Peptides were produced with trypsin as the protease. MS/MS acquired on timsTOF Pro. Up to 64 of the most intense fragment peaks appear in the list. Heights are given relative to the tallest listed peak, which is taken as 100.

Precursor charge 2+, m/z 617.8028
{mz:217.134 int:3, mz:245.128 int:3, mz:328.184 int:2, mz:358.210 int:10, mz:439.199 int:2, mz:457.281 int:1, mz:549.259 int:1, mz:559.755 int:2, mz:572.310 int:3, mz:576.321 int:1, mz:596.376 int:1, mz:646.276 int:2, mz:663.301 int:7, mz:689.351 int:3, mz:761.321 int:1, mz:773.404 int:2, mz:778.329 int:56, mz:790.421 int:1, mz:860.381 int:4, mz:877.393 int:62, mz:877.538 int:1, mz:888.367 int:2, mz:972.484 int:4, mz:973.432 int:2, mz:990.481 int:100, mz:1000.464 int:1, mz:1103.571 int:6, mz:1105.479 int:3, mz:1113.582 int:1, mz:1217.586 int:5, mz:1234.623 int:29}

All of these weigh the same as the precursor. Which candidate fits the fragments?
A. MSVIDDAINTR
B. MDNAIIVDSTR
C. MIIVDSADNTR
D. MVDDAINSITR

C.

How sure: 0.99
Peaks accounted for:
a2 217.134
b2 245.128
int. IVD 328.184
b3 358.210
y8^2 439.199
b4 457.281
b5 572.310
y6-17 646.276
y6 663.301
y7 778.329
y8-17 860.381
y8 877.393
y9-18 972.484
y9 990.481
y10 1103.571